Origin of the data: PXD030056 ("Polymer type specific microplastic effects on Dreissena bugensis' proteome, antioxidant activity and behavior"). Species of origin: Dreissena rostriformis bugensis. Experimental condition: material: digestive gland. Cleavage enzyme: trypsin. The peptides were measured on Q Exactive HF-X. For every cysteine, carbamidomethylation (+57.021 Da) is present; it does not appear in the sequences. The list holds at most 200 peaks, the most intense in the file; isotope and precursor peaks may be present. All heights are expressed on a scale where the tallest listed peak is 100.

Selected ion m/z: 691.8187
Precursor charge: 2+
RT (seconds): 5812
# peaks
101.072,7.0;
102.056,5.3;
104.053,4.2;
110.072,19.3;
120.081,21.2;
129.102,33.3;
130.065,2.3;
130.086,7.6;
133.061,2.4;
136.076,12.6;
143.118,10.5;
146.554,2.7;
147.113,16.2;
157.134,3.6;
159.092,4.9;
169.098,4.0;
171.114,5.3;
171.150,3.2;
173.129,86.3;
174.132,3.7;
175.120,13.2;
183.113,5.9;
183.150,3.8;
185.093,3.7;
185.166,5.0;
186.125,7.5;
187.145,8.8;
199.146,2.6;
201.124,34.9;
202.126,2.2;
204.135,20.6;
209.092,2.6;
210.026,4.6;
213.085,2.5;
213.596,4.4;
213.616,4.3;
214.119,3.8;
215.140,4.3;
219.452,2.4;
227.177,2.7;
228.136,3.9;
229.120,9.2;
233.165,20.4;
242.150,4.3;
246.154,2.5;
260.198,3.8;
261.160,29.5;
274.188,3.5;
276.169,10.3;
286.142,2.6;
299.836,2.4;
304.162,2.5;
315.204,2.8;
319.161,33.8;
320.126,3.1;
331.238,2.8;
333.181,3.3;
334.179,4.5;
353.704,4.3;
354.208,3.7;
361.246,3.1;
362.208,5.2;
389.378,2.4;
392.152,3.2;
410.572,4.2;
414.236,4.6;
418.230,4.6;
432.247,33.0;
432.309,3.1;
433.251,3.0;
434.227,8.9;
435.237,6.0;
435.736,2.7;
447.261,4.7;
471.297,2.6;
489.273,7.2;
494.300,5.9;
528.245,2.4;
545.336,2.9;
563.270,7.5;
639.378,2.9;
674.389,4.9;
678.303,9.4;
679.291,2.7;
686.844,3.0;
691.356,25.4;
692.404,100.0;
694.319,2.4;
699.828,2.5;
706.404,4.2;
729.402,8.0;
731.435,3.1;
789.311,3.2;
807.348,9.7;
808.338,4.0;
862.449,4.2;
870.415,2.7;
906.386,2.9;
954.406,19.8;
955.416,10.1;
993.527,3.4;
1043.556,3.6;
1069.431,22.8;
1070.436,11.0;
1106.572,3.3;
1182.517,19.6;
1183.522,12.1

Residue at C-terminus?
Lysine (K)

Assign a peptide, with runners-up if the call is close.
SILDFEDETGEK (high)

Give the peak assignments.
147.113 [y1]; 333.181 [y3]; 434.227 [y4]; 563.270 [y5]; 678.303 [y6]; 807.348 [y7]; 954.406 [y8]; 1069.431 [y9]; 1182.517 [y10]; 201.124 [b2]; 129.102 [y1-H2O]; 130.086 [y1-NH3]; 183.113 [b2-H2O]; 173.129 [a2]; 489.273 [internal-ILDF]; 102.056 [E immonium]; 120.081 [F immonium]; 174.132 [a2 isotope]; 202.126 [b2 isotope]; 955.416 [y8 isotope]; 1070.436 [y9 isotope]; 1183.522 [y10 isotope]